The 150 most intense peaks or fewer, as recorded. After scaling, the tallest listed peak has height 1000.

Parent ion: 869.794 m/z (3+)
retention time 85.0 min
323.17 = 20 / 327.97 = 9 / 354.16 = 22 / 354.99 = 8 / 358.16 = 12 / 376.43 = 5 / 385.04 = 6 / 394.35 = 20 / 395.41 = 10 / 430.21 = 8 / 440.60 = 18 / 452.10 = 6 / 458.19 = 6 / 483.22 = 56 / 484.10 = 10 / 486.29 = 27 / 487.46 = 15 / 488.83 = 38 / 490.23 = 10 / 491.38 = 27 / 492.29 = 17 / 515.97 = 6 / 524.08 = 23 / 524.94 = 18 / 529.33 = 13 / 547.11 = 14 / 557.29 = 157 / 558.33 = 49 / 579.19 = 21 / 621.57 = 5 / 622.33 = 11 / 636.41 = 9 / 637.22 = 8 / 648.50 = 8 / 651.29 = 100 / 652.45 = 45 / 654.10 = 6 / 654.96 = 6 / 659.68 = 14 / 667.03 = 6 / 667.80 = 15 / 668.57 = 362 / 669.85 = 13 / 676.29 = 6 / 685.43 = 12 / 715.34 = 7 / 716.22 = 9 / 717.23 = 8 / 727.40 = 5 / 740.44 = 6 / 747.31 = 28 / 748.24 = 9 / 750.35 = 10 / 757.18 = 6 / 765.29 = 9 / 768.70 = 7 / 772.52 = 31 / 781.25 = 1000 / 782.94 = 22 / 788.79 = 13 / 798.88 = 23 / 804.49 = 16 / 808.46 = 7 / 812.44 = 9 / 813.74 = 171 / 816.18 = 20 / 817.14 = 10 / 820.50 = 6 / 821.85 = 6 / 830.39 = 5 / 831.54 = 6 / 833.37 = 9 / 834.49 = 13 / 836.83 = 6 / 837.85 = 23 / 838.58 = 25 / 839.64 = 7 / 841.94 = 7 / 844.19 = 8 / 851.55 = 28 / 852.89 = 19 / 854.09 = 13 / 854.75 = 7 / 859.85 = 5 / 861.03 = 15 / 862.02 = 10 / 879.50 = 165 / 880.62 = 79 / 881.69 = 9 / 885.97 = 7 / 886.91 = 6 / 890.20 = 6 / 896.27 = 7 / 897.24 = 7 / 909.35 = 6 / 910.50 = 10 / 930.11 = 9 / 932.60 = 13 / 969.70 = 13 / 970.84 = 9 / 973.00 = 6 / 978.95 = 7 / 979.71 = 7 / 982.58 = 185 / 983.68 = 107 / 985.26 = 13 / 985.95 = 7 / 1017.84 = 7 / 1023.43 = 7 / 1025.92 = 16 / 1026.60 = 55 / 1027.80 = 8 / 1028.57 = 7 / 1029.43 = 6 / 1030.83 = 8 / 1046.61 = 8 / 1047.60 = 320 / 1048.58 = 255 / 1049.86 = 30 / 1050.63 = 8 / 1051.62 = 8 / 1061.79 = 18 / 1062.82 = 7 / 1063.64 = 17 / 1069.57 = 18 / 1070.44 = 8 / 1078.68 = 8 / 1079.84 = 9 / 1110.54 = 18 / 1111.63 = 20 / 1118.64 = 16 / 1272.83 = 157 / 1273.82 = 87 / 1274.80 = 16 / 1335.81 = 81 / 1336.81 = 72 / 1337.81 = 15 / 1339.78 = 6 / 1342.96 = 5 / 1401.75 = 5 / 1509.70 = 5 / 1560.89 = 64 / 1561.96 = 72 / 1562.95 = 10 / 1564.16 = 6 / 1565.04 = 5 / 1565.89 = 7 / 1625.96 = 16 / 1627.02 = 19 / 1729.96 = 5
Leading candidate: (tmt)-QQAPPQPAPQPQQPSFPAPGGPR
Confidence: firm
Formula: C114[13C]4H180N33[15N]O33
Theoretical neutral mass: 2606.3557 Da
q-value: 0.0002
From protein: Splicing factor U2af 38 kDa subunit (PAPYR_10114, A0ABQ8UDX5)
Residues: 472-494
Taxon: Paratrimastix pyriformis
Observed mass: 2606.360 Da
Residues whose order the peaks leave open: Q1-Q2, P4-Q6, P9-Q10, P11-Q13, P14-F16, P17-A18, P19-R23
Interpreted peaks:
ion	m/z
y5	483.22
y5 13C	484.10
b2	486.29
b7^2	488.83
b3	557.29
b3 13C	558.33
y7	651.29
y7 13C	652.45
y13^2	668.57
y15^2	781.25
b13^2	813.74
a6	851.55
b6	879.50
b6 13C	880.62
y10	982.58
y10 13C	983.68
b8	1047.60
b8 13C	1048.58
b10	1272.83
b10 13C	1273.82
y13	1335.81
y13 13C	1336.81
y15	1560.89
y15 13C	1561.96

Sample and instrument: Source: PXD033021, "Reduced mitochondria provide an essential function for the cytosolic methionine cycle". The biological source of the sample is Paratrimastix pyriformis. Sample details: material: cells; tmt channels: differential centrifugation subcellular fractions (LOPIT). Digestion of the proteins employed trypsin. Data were collected with CID fragmentation on Orbitrap Fusion. Fragment m/z values are accurate only to about 0.5.